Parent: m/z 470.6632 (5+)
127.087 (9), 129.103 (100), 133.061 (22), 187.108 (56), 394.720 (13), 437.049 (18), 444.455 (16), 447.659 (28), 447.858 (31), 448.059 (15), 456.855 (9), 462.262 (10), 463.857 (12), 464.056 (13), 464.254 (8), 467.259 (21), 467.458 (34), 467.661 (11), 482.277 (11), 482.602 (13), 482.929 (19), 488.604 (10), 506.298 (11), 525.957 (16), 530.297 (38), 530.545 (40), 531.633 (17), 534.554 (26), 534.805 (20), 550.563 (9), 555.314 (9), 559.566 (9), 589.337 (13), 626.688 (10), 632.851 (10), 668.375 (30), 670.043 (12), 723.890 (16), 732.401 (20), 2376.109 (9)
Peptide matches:
- DVKNTSLKQASSKKRQTKTSN, 0.90
Mods: none | Calculated mass: 2348.2772 Da | Matched intensity: 40% | Bond coverage: 6 of 20 | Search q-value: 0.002 | Stretches of unproven order: V2-K8, S12-S20
Ion assignments:
127.087 9 ?
129.103 100 ?
133.061 22 y1
187.108 56 a2
394.720 13 ?
437.049 18 ?
444.455 16 ?
447.659 28 y20(5+)
447.858 31 y20(5+) 13C
448.059 15 y20(5+) 13C2
456.855 9 ?
462.262 10 ?
463.857 12 ?
464.056 13 ?
464.254 8 ?
467.259 21 precursor-NH3(5+)
467.458 34 precursor-NH3(5+) 13C
467.661 11 precursor-NH3(5+) 13C2
482.277 11 ?
482.602 13 ?
482.929 19 ?
488.604 10 y13(3+)
506.298 11 ?
525.957 16 ?
530.297 38 ?
530.545 40 ?
531.633 17 ?
534.554 26 ?
534.805 20 ?
550.563 9 ?
555.314 9 ?
559.566 9 ?
589.337 13 y10(2+)
626.688 10 ?
632.851 10 y11(2+)
668.375 30 y12(2+)
670.043 12 ?
723.890 16 y13-NH3(2+)
732.401 20 y13(2+)
2376.109 9 ?

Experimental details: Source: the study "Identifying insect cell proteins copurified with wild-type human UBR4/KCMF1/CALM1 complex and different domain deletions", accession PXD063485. The biological source of the sample is Trichoplusia ni. Sample conditions: strain: High Five cells; material: purified recombinant human UBR4/KCMF1/CALM1 complex with copurified insect proteins; extract: HisTrap affinity and size-exclusion purification. Cleaved with Asp-N. Peptides were fragmented with HCD and the spectra were recorded on Orbitrap Exploris 480.